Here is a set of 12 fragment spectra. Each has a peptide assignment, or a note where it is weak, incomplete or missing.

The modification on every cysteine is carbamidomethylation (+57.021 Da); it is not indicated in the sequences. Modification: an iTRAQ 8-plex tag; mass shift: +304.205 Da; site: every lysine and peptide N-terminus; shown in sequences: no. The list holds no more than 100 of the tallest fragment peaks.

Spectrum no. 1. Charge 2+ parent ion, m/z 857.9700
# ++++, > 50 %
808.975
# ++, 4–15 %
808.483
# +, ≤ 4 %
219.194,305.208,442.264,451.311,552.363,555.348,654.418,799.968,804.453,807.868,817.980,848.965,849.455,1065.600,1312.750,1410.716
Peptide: HLVNEVS(+79.97)TK - 98%
Marked peaks:
ion	m/z
y(1)	451.31
y(2)	552.36
b(1)	442.26
b(2)	555.35
b(3)	654.42
b(7)-H3PO4	1065.60
precursor-H3PO4++	808.98
precursor-H2O++	848.97
precursor-NH3++	849.46
whole tag	305.21

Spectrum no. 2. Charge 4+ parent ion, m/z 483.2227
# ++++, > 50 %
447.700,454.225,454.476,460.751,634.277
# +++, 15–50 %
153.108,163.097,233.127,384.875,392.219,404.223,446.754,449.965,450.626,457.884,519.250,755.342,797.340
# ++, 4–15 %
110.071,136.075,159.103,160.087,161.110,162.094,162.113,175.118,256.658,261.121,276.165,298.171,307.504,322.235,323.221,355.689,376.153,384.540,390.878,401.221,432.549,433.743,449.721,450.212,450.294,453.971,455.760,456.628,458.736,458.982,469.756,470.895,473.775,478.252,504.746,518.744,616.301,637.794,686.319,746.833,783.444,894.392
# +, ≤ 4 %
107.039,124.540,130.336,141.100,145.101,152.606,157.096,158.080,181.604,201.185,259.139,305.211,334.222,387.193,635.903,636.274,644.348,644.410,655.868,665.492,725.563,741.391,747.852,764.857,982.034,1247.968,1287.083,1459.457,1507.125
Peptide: SS(+79.97)PSRHPYDDQTR - 70%; alternatively S(+79.97)SPSRHPYDDQTR - 30%
Marked peaks (best match):
ion	m/z
y(1)	175.12
y(2)	276.17
y(3)	404.22
y(4)	519.25
y(5)	634.28
y(6)	797.34
y(7)	894.39
y(7)++	447.70
y(10)++	637.79
y(11)++	686.32
y(11)+++	457.88
b(5)++	450.21
b(6)++	518.74
y(2)-NH3	259.14
y(3)-NH3	387.19
b(6)-H3PO4++	469.76
internal-PSRH	478.25
Imm-H	110.07
Imm-Y	136.08
whole tag	305.21

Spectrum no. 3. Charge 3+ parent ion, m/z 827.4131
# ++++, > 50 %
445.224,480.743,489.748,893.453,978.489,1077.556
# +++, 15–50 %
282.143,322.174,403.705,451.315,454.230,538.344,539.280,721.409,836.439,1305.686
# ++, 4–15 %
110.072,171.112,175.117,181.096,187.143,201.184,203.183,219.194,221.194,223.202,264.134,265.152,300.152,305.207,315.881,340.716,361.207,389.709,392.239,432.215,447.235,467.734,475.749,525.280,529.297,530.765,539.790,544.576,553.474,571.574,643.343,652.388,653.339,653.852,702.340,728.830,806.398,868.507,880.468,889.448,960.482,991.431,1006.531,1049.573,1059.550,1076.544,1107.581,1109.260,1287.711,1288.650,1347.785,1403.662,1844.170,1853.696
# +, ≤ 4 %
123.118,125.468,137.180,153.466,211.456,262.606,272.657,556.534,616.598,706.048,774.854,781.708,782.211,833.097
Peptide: SHNYTAVPTTIGDS(+79.97)NSK - 99%
Marked peaks:
ion	m/z
y(1)	451.32
y(2)	538.34
y(3)	652.39
y(6)	991.43
y(10)	1403.66
y(10)++	702.34
b(1)	392.24
b(2)	529.30
b(2)++	265.15
b(3)	643.34
b(3)++	322.17
b(4)	806.40
b(4)++	403.71
b(5)++	454.23
b(6)	978.49
b(6)++	489.75
b(7)	1077.56
b(7)++	539.28
y(4)-H3PO4	721.41
y(4)-H3PO4++	361.21
y(5)-H3PO4	836.44
y(6)-H3PO4	893.45
y(6)-H3PO4++	447.24
y(7)-H3PO4	1006.53
y(8)-H3PO4	1107.58
y(10)-H3PO4	1305.69
y(10)-H3PO4++	653.34
b(5)-H2O	889.45
b(5)-H2O++	445.22
b(6)-H2O	960.48
b(6)-H2O++	480.74
b(7)-H2O	1059.55
b(7)-NH3++	530.77
internal-AV	171.11
internal-PTT-H2O	282.14
internal-PTT	300.15
Imm-H	110.07

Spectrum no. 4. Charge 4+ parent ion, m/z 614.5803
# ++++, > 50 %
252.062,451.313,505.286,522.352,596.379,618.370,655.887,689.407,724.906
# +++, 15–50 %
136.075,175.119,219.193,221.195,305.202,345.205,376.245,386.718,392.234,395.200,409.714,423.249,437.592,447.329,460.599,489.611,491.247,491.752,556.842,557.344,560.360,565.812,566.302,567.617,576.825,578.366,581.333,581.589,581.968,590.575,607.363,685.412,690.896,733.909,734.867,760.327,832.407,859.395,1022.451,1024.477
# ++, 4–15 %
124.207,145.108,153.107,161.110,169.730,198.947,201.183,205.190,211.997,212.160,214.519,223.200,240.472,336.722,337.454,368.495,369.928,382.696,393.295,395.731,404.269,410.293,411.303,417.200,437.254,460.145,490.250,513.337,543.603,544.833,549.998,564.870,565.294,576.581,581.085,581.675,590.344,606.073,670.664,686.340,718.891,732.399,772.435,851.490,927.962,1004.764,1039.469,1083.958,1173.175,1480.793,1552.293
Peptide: AELATTSS(+79.97)PTSTFAVKR - 70%; alternatively AELATTS(+79.97)SPTSTFAVKR - 25%
Marked peaks (best match):
ion	m/z
y(1)	175.12
y(7)++	556.84
y(8)++	607.36
y(9)++	655.89
y(9)+++	437.59
b(1)	376.25
b(2)	505.29
b(3)	618.37
b(4)	689.41
y(11)-H3PO4++	733.91
b(5)-H2O	772.44
y(7)++ isotope	557.34

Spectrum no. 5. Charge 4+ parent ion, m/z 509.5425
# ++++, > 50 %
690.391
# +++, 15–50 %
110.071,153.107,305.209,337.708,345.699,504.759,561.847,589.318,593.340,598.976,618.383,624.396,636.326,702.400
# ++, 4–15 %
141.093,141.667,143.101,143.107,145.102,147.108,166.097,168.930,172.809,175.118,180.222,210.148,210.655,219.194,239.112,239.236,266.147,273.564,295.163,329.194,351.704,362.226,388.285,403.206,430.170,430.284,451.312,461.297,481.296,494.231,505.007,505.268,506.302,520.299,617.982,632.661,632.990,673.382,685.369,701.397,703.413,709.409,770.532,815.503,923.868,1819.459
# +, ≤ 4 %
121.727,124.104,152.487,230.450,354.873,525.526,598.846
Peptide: SQS(+79.97)LLKPSFALR - 90%; alternatively S(+79.97)QSLLKPSFALR - 5%
Marked peaks (best match):
ion	m/z
y(1)	175.12
y(4)	506.30
y(5)	593.34
y(6)	690.39
y(6)++	345.70
y(7)++	561.85
y(8)++	618.38
b(2)	520.30
b(6)++	673.38
b(3)-H3PO4	589.32
b(4)-H3PO4	702.40
b(5)-H3PO4	815.50
b(6)-H3PO4++	624.40
whole tag	305.21

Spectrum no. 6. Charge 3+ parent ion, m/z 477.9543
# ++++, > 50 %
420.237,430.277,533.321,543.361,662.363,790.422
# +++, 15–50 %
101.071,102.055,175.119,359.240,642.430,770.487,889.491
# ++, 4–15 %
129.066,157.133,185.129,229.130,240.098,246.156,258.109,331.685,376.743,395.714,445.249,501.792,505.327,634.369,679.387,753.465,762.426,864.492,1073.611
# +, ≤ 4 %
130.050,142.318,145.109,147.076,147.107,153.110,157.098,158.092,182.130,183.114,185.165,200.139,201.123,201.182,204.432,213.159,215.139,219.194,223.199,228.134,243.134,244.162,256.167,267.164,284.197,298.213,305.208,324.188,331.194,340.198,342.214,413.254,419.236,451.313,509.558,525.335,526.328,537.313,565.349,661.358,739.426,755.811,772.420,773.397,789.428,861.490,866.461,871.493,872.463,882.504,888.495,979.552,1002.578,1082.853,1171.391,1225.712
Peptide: DLEQVLALAR - 99%
Marked peaks:
ion	m/z
y(1)	175.12
y(2)	246.16
y(3)	359.24
y(4)	430.28
y(5)	543.36
y(6)	642.43
y(7)	770.49
b(1)	420.24
b(2)	533.32
b(3)	662.36
b(4)	790.42
b(5)	889.49
b(6)	1002.58
b(7)	1073.61
y(1)-NH3	158.09
y(2)-NH3	229.13
y(3)-NH3	342.21
y(4)-NH3	413.25
y(7)-NH3	753.47
y(8)-NH3	882.50
b(4)-H2O	772.42
b(4)-NH3	773.40
b(5)-NH3	872.46
a(2)	505.33
a(3)	634.37
a(4)	762.43
internal-LA-CO	157.13
internal-LA	185.13
internal-VL-CO	185.17
internal-QV-CO	200.14
internal-VL	213.16
internal-LE-CO	215.14
internal-QV	228.13
internal-EQ-H2O	240.10
internal-LE	243.13
internal-ALA	256.17
internal-EQ	258.11
internal-VLA	284.20
internal-LAL	298.21
Imm-Q	101.07
Imm-E	102.06

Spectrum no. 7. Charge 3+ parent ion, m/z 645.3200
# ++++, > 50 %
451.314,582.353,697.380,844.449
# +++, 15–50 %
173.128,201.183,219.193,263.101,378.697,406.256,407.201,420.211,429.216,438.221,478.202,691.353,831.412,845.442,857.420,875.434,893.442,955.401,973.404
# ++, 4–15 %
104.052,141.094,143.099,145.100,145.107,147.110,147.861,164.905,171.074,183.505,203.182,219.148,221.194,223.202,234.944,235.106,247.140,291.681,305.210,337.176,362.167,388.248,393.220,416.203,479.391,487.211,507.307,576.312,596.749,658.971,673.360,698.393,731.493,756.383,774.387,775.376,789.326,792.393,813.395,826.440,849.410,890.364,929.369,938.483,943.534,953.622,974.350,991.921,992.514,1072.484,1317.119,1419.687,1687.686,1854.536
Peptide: TTS(+79.97)DTTVFDMK - 95%
Marked peaks:
ion	m/z
y(1)	451.31
y(2)	582.35
y(2)++	291.68
y(3)	697.38
y(4)	844.45
b(1)	406.26
b(2)	507.31
b(4)	789.33
b(5)	890.36
y(4)-H2O	826.44
b(4)-H3PO4	691.35
b(5)-H3PO4	792.39
b(6)-H3PO4	893.44
b(6)-H2O	973.40
b(7)-H3PO4	992.51
b(7)-H2O	1072.48
internal-VF-CO	219.15
internal-FD-CO	235.11
internal-VF	247.14
internal-FD	263.10
internal-VFD	362.17
Imm-M	104.05
whole tag	305.21

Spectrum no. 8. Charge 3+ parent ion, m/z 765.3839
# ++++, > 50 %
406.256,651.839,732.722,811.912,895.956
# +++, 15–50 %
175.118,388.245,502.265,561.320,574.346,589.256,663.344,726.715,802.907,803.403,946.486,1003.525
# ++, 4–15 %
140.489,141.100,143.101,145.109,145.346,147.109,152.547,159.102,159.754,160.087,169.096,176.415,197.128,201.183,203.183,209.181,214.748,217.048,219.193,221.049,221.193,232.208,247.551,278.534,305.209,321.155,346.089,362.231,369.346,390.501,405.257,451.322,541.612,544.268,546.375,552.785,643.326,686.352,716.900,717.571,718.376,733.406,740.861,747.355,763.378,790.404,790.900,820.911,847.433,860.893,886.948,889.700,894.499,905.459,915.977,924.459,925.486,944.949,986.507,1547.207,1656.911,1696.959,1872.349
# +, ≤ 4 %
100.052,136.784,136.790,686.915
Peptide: TPAPPGS(+79.97)PTTPASSSTAARR - 85%; alternatively TPAPPGS(+79.97)PTTPASSTSAARR - 5%
Marked peaks (best match):
ion	m/z
y(1)	175.12
y(10)	1003.53
y(10)++	502.27
y(11)++	552.79
y(13)++	651.84
y(17)++	860.89
y(19)++	944.95
b(1)	406.26
b(3)	574.35
y(10)-NH3	986.51
y(11)-NH3++	544.27
y(13)-NH3++	643.33
y(14)-H3PO4++	686.35
y(16)-H3PO4++	763.38
y(17)-H3PO4++	811.91
y(18)-H3PO4++	847.43
y(19)-H3PO4++	895.96
b(7)-H3PO4	894.50
precursor-H3PO4+++	732.72
internal-PA-CO	141.10
internal-PA	169.10
whole tag	305.21

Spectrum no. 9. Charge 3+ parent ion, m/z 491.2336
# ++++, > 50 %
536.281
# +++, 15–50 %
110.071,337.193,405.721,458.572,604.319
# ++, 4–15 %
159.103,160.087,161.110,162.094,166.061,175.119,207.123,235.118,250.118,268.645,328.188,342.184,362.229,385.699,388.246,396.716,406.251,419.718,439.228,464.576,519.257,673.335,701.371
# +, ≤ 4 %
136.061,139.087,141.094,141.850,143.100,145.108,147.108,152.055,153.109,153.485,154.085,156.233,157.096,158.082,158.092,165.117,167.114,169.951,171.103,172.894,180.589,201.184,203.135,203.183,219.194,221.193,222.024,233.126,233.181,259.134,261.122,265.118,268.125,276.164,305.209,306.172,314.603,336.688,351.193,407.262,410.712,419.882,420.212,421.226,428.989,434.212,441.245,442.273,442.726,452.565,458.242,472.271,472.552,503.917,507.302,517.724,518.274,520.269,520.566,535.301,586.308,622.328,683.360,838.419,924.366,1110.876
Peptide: TES(+79.97)PHPYTR - 99%
Marked peaks:
ion	m/z
y(1)	175.12
y(2)	276.16
y(3)	439.23
y(4)	536.28
y(4)++	268.65
y(5)	673.34
y(6)++	385.70
b(2)	535.30
y(1)-NH3	158.09
y(4)-H2O	518.27
y(4)-NH3	519.26
y(7)-H3PO4++	420.21
b(3)-H3PO4	604.32
b(4)-H3PO4	701.37
b(5)-H3PO4++	419.72
a(2)	507.30
precursor-H3PO4+++	458.57
internal-PH-CO	207.12
internal-PY-CO	233.13
internal-PH	235.12
internal-PY	261.12
internal-YT	265.12
Imm-H	110.07
whole tag	305.21

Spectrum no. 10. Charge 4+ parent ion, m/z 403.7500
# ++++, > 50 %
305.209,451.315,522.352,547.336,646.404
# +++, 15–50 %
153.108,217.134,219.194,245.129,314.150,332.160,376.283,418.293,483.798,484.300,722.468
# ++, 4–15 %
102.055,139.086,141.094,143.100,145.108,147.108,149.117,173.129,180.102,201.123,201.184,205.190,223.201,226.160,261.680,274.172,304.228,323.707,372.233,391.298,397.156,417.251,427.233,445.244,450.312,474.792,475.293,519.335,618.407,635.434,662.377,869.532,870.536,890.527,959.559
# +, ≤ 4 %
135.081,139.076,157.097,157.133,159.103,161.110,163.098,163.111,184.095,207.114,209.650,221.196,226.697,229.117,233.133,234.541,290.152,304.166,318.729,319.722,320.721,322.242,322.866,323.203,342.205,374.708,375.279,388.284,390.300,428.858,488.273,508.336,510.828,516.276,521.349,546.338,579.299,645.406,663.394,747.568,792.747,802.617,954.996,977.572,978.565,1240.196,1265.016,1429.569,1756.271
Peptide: LEVPFSLAK - 99%
Marked peaks:
ion	m/z
y(1)	451.32
y(1)++	226.16
y(2)	522.35
y(2)++	261.68
y(3)	635.43
y(4)	722.47
y(5)	869.53
y(6)++	483.80
b(1)	418.29
b(2)	547.34
b(3)	646.40
b(5)	890.53
y(6)-H2O++	474.79
a(1)	390.30
a(2)	519.34
a(3)	618.41
internal-SL-CO	173.13
internal-SL	201.12
internal-PF-CO	217.13
internal-EV	229.12
internal-PF	245.13
internal-PFS-H2O	314.15
internal-PFS	332.16
internal-PFSL	445.24
internal-PFSLA	516.28
Imm-E	102.06
whole tag	305.21
y(6)-H2O++ isotope	475.29
y(5) isotope	870.54

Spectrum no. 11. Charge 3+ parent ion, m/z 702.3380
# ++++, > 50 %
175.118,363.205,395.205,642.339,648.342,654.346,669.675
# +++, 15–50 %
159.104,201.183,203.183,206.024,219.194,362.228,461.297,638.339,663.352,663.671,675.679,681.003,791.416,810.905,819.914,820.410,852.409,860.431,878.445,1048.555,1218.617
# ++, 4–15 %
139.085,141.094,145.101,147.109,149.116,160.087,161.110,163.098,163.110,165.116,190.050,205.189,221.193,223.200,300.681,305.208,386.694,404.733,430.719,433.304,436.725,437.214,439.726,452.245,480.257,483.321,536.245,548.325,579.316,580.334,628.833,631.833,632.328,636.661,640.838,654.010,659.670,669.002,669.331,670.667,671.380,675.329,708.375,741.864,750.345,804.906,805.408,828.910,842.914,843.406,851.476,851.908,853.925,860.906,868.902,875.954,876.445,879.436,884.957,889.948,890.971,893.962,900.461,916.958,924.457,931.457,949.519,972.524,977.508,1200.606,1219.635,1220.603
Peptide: GVSDQSVAST(+79.97)PVRM(+15.99)DR - 85%; alternatively GVSDQSVAS(+79.97)TPVRM(+15.99)DR - 15%
Marked peaks (best match):
ion	m/z
y(1)	175.12
y(6)++	395.21
b(1)	362.23
b(2)	461.30
b(3)	548.33
b(4)	663.35
b(5)	791.42
b(6)	878.45
b(7)	977.51
b(8)	1048.56
y(5)-NH3	675.33
y(6)-CH4SO++	363.21
y(6)-NH3++	386.69
y(7)-H3PO4++	436.73
b(6)-H2O	860.43
b(10)-H3PO4	1218.62
b(15)-H3PO4++	916.96
a(2)	433.30
a(7)	949.52
precursor-H3PO4+++	669.68
precursor-CH4SO+++	681.00
whole tag	305.21

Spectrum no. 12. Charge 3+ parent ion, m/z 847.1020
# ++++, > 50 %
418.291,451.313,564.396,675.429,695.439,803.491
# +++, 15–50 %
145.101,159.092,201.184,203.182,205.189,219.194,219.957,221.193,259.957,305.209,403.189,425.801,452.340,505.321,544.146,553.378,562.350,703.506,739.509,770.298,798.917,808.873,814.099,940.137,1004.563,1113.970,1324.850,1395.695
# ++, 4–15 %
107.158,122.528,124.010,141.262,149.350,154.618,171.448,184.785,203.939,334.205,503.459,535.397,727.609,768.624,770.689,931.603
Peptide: LSGLQSNNAS(+79.97)M(+15.99)NNLMLK - 90%; alternatively LSGLQS(+79.97)NNASM(+15.99)NNLMLK - 10%
Marked peaks (best match):
ion	m/z
y(1)	451.31
y(2)	564.40
y(3)	695.44
b(1)	418.29
b(2)	505.32
b(3)	562.35
b(4)	675.43
b(5)	803.49
b(7)	1004.56
whole tag	305.21

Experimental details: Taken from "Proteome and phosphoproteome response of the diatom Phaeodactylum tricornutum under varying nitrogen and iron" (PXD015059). Species: Phaeodactylum tricornutum. The diatom Phaeodactylum tricornutum was grown under varying iron levels over a diel cycle, or under short-term nitrogen changes with different nitrogen sources. The proteome and phosphoproteome were profiled with iTRAQ labelling to find phosphorylation changes tied to nutrient status. Digestion of the proteins employed trypsin. Instrument = LTQ Orbitrap Velos.